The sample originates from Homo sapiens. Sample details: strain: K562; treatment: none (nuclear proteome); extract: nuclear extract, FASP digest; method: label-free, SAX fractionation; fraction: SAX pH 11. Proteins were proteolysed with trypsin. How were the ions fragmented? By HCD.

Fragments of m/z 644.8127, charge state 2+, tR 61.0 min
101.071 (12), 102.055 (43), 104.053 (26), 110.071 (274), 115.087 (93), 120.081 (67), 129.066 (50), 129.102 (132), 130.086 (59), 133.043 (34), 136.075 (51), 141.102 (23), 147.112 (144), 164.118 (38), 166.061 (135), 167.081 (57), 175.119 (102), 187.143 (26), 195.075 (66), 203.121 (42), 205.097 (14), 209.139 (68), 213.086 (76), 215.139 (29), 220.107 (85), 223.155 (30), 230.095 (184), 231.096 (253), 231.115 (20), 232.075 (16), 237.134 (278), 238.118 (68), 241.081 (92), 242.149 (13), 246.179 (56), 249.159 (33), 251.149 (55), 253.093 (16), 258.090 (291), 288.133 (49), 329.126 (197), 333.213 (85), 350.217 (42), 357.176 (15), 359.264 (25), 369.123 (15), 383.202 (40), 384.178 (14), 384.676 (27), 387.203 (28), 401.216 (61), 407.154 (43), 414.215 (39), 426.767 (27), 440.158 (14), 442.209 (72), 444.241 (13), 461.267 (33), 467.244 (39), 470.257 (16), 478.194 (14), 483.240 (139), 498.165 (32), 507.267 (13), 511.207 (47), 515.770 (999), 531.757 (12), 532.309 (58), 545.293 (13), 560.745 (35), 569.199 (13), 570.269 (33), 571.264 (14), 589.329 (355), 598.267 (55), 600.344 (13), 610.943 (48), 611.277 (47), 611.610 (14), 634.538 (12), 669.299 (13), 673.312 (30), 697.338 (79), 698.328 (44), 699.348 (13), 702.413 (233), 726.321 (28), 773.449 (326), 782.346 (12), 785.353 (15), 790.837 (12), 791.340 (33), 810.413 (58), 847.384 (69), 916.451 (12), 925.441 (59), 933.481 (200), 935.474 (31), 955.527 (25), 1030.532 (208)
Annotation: y10++ = 515.770 | y6 = 589.329 | y8 = 773.449 | int PC(+57.02) = 258.090 | a2 = 231.096 | y7 = 702.413 | y10 = 1030.532 | y9 = 933.481 | int PC(+57.02)A = 329.126 | int PC(+57.02)-CO = 230.095 | y1 = 147.112 | y1-H2O = 129.102 | b2-H2O = 241.081 | y3 = 333.213 | int PC(+57.02)AL = 442.209 | y1-NH3 = 130.086 | y5 = 532.309 | y2 = 246.179 | int GA = 129.066 | a1 = 102.055 | y9++ = 467.244 | immonium C(cam) = 133.043 | int PC(+57.02)ALGA = 570.269 | y4 = 461.267 | b4-H2O = 498.165 | int C(+57.02)A = 232.075 | int ALG = 242.149 | y4-NH3 = 444.241 | b5-H2O = 569.199 | y9-NH3 = 916.451 | immonium Q = 101.071
Putative peptide: EEPC(+57.02)ALGAQSVK - near certain
Modifications: carbamidomethylation on C4
Explained intensity: 57%
Cleavages seen: 10 of 11
From protein: Histone-lysine N-methyltransferase 2D (KMT2D, O14686)
Residues: 4421-4432
Protein's organism: Homo sapiens
Neutral mass: 1287.611 Da
Residues whose order the peaks leave open: none